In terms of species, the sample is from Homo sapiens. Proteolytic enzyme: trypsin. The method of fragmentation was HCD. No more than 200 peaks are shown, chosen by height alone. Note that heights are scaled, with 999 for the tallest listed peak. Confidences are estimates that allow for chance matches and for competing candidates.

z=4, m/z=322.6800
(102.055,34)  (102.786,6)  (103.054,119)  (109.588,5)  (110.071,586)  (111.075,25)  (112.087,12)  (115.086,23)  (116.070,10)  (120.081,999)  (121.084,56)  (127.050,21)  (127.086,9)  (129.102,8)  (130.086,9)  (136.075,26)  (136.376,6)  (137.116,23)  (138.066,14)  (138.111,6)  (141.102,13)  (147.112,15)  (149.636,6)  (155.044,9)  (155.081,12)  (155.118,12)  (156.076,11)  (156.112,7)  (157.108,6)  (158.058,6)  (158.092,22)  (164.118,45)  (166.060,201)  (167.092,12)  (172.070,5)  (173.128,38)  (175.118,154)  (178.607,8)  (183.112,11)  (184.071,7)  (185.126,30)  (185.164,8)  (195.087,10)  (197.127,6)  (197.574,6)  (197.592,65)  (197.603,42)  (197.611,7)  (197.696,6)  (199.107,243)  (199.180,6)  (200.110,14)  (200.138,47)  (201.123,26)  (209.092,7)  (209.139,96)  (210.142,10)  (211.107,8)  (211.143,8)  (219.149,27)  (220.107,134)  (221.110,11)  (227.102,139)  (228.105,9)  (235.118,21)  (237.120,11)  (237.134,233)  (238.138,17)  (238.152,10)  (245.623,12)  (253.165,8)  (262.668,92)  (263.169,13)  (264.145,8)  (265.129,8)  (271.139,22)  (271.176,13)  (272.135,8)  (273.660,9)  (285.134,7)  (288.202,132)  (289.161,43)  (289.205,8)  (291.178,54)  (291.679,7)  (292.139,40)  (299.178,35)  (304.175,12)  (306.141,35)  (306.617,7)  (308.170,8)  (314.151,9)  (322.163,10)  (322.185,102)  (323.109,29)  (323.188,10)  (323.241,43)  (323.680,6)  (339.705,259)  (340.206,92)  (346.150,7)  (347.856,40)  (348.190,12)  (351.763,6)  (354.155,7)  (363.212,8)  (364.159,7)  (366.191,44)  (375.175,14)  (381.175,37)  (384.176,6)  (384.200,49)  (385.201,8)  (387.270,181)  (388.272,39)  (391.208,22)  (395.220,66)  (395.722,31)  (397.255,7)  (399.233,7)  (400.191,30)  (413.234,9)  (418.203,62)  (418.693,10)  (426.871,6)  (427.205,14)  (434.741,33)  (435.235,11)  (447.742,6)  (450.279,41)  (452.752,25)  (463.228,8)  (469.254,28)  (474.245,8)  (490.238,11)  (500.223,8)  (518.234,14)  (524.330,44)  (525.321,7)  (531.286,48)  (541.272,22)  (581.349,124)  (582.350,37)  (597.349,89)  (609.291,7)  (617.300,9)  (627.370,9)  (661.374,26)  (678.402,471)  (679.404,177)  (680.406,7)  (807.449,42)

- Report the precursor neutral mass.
  1286.691 Da, i.e. (m/z − 1.00728) × 4.

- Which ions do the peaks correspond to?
  102.06: imm E, 110.07: imm H, 111.08: imm H iso1, 112.09: imm R-NH3, 120.08: imm F, 121.08: imm F iso1, 127.09: int PG-CO, 155.08: int PG, 157.11: y1-H2O, 158.09: y1-NH3, 167.09: int GH-CO, 175.12: y1, 195.09: int GH, 199.11: int PE-CO, 200.11: int PE-CO iso1, 209.09: int PE-H2O, 209.14: int VH-CO, 210.14: int VH-CO iso1, 219.15: a2, 227.10: int PE, 228.11: int PE iso1, 235.12: int HP, 237.13: int VH, 238.14: int VH iso1, 262.67: y4++, 263.17: y4++ iso1, 271.18: y2-NH3, 288.20: y2, 289.21: y2 iso1, 291.18: y5++, 291.68: y5++ iso1, 292.14: int PGH, 339.71: y6++, 340.21: y6++ iso1, 346.15: int HPE-H2O, 347.86: y9+++, 348.19: y9+++ iso1, 364.16: int HPE, 366.19: b3-H2O, 381.18: int PEPG, 384.20: b3, 385.20: b3 iso1, 387.27: y3, 388.27: y3 iso1, 391.21: int PGHV, 395.22: y7-H2O++, 395.72: y7-H2O++ iso1, 452.75: y8++, 463.23: int VHPE, 518.23: int PEPGH, 524.33: y4, 581.35: y5, 582.35: y5 iso1, 617.30: int PEPGHV, 661.37: y6-NH3, 678.40: y6, 679.40: y6 iso1, 680.41: y6 iso2, 807.45: y7

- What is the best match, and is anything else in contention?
  #1 FVHPEPGHVLR (good)

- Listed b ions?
  b3.

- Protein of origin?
  Protein kintoun (DNAAF2, Q9NVR5), residues 69 to 79.

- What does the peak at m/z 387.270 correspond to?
  The identity of the m/z 387.270 peak is y3: the last 3 residues (VLR), charge 1+.